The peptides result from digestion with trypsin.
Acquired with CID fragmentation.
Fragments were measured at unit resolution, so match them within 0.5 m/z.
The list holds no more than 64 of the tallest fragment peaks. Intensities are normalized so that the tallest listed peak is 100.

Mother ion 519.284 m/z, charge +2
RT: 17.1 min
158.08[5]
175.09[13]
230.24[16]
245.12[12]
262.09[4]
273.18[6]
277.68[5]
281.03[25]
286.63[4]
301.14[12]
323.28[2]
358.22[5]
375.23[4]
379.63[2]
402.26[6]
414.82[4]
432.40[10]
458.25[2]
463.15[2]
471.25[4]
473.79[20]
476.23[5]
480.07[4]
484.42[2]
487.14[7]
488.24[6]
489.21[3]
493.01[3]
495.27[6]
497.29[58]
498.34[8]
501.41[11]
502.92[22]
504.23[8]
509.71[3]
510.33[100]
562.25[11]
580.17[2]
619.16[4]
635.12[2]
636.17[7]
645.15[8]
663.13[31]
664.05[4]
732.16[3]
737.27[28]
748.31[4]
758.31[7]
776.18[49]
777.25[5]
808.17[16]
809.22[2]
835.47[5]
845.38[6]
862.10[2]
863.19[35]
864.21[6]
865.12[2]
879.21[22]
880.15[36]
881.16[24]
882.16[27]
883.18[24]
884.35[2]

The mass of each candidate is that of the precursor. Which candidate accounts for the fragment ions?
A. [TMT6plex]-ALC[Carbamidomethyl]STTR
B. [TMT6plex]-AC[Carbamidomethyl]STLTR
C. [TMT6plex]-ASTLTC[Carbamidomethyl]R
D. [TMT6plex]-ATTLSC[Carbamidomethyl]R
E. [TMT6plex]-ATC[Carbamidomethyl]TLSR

Result: E, [TMT6plex]-ATC[Carbamidomethyl]TLSR. Totals of matched b and y ions: 4 for A, 4 for B, 5 for C, 7 for D and 12 for E.

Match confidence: firm
Ions assigned:
y1 175.09
y2 262.09
y3 375.23
y4 476.23
y5 636.17
y6 737.27
b1 301.14
b2 402.26
b3 562.25
b4 663.13
b5 776.18
b6 863.19
y1-NH3 158.08
y2-NH3 245.12
y3-NH3 358.22
y4-H2O 458.25
y5-NH3 619.16
b4-H2O 645.15
b5-H2O 758.31
b6-H2O 845.38
a1 273.18
p-H2O++ 510.33
b4 M+1 664.05
b5 M+1 777.25
b6 M+1 864.21